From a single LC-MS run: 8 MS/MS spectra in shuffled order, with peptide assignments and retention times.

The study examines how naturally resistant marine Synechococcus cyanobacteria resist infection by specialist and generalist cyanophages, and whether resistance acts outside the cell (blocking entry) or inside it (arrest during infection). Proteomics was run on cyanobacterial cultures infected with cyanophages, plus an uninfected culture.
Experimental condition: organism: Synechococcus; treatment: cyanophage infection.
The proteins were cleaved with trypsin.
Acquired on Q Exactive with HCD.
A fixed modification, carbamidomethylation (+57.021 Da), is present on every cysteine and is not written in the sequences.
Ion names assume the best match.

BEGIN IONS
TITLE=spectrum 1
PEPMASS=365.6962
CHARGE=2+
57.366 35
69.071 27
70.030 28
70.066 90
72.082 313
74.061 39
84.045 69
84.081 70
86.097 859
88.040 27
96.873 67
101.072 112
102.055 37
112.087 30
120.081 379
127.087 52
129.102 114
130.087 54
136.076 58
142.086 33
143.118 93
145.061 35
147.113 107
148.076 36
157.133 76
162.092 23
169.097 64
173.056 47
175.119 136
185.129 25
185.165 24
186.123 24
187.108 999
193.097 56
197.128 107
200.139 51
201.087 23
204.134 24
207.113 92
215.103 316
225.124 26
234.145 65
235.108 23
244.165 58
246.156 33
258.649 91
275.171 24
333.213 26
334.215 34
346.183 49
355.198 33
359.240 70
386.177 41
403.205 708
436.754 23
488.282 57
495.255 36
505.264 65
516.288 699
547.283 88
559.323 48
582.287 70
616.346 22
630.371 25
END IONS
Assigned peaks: 72.082 imm. V, 86.097 imm. L/I, 88.040 a1, 112.087 imm. R-NH3, 175.119 y1, 187.108 a2, 215.103 b2, 258.649 y5^2+, 346.183 y3, 386.177 y4-NH3, 403.205 y4, 516.288 y5
Peptide: DVIGGNR, probable
Retention time: 52.5 min

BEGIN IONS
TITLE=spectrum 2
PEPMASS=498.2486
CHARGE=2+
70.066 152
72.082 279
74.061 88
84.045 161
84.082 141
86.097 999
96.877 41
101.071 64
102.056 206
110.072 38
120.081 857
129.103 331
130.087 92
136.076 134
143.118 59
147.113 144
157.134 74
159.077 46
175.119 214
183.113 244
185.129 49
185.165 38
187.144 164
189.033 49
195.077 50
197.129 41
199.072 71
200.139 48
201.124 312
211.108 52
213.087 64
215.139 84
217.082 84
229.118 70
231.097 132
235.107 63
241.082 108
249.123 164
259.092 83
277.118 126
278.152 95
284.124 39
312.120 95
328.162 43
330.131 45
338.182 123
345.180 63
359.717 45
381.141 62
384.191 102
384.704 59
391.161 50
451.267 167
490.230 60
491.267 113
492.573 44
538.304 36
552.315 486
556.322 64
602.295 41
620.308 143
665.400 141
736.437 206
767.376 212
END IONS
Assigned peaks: 72.082 imm. V, 84.045 imm. E-H2O, 84.082 imm. K-NH3, 102.056 a1, 120.081 imm. F, 129.103 y1-H2O, 130.087 y1-NH3, 147.113 y1, 201.124 a2, 211.108 b2-H2O, 229.118 b2, 278.152 y2, 384.191 y6^2+, 391.161 internal-FEN, 490.230 internal-VFEN, 491.267 y4, 602.295 y5-H2O, 620.308 y5, 767.376 y6
Peptide: EVFENVMK, confident
Retention time: 112.5 min

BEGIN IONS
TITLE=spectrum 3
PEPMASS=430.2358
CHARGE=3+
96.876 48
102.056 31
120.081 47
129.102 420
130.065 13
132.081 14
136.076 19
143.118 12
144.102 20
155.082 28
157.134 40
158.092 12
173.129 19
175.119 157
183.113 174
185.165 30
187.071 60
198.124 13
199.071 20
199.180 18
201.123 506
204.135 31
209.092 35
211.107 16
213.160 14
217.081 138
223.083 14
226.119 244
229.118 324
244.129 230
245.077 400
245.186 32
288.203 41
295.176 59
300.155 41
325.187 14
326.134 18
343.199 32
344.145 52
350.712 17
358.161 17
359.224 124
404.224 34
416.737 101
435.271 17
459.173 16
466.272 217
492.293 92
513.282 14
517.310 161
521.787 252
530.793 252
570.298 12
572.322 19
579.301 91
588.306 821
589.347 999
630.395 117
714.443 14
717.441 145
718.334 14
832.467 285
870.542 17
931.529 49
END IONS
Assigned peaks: 102.056 imm. E, 120.081 imm. F, 155.082 internal-PG, 158.092 y1-NH3, 175.119 y1, 201.123 a2, 211.107 b2-H2O, 217.081 internal-DE-CO, 229.118 b2, 244.129 internal-DK, 245.077 internal-DE, 288.203 y2, 295.176 y5^2+, 326.134 internal-DEV-H2O, 343.199 internal-VDK, 344.145 internal-DEV, 350.712 y6-NH3^2+, 358.161 b3, 359.224 y6^2+, 416.737 y7^2+, 435.271 y3, 459.173 internal-DEVD, 466.272 y8^2+, 492.293 y4, 521.787 y9-H2O^2+, 530.793 y9^2+, 572.322 y5-NH3, 579.301 y10-H2O^2+, 588.306 y10^2+, 589.347 y5, 717.441 y6, 832.467 y7, 931.529 y8
Peptide: IDEVDKPGFIR, confident
Retention time: 105.3 min

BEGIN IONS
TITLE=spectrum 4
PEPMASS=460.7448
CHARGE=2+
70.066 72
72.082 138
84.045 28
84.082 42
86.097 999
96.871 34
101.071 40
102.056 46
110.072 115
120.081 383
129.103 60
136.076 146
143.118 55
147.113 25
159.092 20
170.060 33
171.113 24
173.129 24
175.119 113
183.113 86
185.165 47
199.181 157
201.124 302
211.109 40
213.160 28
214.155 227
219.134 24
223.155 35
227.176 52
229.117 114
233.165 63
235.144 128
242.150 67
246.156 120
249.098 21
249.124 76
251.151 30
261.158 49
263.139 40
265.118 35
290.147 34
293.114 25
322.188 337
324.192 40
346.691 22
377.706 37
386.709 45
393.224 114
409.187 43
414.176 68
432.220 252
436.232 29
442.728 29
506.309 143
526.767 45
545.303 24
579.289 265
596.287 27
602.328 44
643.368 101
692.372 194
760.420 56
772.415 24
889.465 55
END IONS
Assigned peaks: 72.082 imm. V, 84.045 imm. E-H2O, 86.097 imm. L/I, 102.056 a1, 120.081 imm. F, 175.119 y1, 185.165 internal-VL-CO, 201.124 a2, 211.109 b2-H2O, 213.160 internal-VL, 229.117 b2, 233.165 internal-LF-CO, 246.156 y2, 261.158 internal-LF, 290.147 y5^2+, 324.192 b3-H2O, 346.691 y6^2+, 432.220 y4, 579.289 y5, 692.372 y6
Peptide: EVLFGEAR, confident
Retention time: 106.9 min

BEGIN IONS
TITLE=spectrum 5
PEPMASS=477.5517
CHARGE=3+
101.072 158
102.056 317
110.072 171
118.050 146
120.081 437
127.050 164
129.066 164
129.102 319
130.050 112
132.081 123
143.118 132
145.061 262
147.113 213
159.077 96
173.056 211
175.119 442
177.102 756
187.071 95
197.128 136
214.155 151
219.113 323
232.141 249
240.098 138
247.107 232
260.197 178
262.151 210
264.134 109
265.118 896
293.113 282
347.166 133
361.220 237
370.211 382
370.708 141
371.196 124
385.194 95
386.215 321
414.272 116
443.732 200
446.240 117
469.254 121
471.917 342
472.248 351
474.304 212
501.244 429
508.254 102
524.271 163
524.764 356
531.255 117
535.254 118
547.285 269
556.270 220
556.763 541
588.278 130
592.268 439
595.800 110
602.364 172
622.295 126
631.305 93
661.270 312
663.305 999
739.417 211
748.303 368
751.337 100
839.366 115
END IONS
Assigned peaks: 101.072 imm. Q, 102.056 imm. E, 110.072 imm. H, 145.061 a2, 173.056 b2, 175.119 y1, 262.151 y2, 361.220 y3, 370.211 y6^2+, 443.732 y7^2+, 474.304 y4, 501.244 y8^2+, 556.270 y9-H2O^2+, 556.763 y9-NH3^2+, 602.364 y5, 739.417 y6
Peptide: DGEQDM[Oxidation]HQLVSR, confident
Retention time: 57.3 min

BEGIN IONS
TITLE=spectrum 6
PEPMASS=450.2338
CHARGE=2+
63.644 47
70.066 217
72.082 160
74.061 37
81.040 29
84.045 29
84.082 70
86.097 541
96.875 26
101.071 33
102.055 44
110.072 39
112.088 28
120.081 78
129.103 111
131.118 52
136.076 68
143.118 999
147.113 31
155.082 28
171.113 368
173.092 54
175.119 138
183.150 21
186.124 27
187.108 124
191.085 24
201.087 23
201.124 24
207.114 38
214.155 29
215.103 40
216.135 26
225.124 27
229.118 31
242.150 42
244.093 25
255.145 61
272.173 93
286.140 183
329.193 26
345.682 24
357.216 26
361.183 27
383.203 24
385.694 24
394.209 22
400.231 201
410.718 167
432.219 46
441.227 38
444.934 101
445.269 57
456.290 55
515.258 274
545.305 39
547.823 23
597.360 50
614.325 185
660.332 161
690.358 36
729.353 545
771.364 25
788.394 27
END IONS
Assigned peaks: 70.066 imm. P, 72.082 imm. V, 84.045 imm. Q-NH3, 86.097 imm. L/I, 101.071 imm. Q, 112.088 imm. R-NH3, 143.118 a2, 171.113 b2, 175.119 y1, 187.108 internal-DV-CO, 201.124 internal-LD-CO, 215.103 internal-DV, 229.118 internal-LD, 244.093 internal-DQ, 255.145 y2-NH3, 272.173 y2, 286.140 b3, 383.203 y3-NH3, 400.231 y3, 441.227 precursor-H2O^2+, 515.258 y4, 614.325 y5, 729.353 y6
Peptide: GLDVDQPR, confident
Retention time: 68.8 min

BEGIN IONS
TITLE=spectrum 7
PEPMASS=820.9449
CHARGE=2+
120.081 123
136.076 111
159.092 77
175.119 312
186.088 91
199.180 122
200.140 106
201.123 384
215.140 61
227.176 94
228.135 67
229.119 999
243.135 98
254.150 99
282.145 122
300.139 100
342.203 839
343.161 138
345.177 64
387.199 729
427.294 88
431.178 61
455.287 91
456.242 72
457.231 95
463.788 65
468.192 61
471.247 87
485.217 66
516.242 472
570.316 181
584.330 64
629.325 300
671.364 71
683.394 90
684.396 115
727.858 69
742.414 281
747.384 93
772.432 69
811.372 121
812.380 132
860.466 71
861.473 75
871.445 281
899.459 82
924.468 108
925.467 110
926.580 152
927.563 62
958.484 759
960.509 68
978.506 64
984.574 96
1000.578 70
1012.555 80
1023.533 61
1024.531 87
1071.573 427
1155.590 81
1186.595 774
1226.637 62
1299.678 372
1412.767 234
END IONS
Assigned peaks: 175.119 y1, 199.180 internal-LL-CO, 201.123 a2, 215.140 internal-EL-CO, 227.176 internal-LL, 229.119 b2, 243.135 internal-EL, 342.203 b3, 387.199 y3, 427.294 a4, 455.287 b4, 471.247 internal-ELLD, 516.242 y4, 570.316 b5, 629.325 y5, 683.394 b6, 742.414 y6, 871.445 y7, 958.484 y8, 1012.555 b9, 1071.573 y9, 1186.595 y10, 1299.678 y11, 1412.767 y12
Peptide: VELLDLSELLEPDR, confident
Retention time: 227.5 min

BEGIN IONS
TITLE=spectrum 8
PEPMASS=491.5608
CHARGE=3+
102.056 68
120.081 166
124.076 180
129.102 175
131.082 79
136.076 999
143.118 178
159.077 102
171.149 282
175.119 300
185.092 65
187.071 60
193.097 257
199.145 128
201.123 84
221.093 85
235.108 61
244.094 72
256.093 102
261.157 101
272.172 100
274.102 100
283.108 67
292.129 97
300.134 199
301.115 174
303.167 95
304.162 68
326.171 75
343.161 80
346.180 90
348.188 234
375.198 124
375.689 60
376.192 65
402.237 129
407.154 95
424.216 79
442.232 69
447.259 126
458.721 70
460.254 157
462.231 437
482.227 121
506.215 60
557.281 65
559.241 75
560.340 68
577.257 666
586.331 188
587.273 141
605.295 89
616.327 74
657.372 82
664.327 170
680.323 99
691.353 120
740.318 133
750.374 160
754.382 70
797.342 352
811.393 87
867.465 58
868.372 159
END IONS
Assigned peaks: 102.056 imm. E, 131.082 internal-SA-CO, 136.076 imm. Y, 159.077 internal-SA, 171.149 a2, 175.119 y1, 187.071 internal-DA, 193.097 internal-GY-CO, 199.145 b2, 221.093 internal-GY, 235.108 internal-YA, 244.094 internal-DAG, 256.093 internal-DSA-H2O, 274.102 internal-DSA, 292.129 internal-AGY, 304.162 y2, 343.161 internal-VDAG, 375.198 y3, 407.154 internal-DAGY, 424.216 b5-H2O, 442.232 b5, 462.231 y4, 559.241 y5-H2O, 577.257 y5, 587.273 b6-H2O, 605.295 b6, 740.318 y6, 797.342 y7, 868.372 y8
Peptide: VVDAGYAGYDSAER, confident
Retention time: 94.2 min